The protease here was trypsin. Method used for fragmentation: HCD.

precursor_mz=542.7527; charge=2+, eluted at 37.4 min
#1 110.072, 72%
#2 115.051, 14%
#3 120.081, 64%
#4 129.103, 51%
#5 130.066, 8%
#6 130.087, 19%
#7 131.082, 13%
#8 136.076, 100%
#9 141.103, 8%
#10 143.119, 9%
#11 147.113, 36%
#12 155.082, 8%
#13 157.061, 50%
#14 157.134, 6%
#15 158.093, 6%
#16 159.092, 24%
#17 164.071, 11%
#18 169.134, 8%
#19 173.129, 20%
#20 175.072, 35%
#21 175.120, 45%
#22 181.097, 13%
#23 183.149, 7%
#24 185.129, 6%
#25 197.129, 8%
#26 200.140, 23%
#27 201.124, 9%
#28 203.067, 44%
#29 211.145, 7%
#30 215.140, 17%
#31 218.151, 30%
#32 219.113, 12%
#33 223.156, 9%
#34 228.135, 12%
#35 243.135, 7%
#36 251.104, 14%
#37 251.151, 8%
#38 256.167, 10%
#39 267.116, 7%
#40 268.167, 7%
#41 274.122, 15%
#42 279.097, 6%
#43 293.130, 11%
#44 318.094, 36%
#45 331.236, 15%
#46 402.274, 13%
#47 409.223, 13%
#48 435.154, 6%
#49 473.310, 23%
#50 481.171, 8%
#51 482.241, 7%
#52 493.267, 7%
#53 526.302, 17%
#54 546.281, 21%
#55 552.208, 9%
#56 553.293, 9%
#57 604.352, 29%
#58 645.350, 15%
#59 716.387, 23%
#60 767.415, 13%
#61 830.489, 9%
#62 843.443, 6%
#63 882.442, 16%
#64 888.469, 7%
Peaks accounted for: 147.113 (y1 +K); 218.151 (y2 +A); 331.236 (y3 +L); 402.274 (y4 +A); 473.310 (y5 +A); 604.352 (y6 +M); 767.415 (y7 +Y); 882.442 (y8 +D); 203.067 (b2 +SD); 318.094 (b3 +D); 129.103 (y1-H2O); 130.087 (y1-NH3); 200.140 (y2-H2O); 201.124 (y2-NH3); 175.072 (a2); 256.167 (internal-AAL); 274.122 (internal-MAA); 136.076 (imm(Y))
Best hit: SDDYMAALAK
Conf.: high, 99%
Calculated mass: 1083.4907 Da; Error: +0.2 ppm; Explained intensity: 43%; Cleavages seen: 8 of 9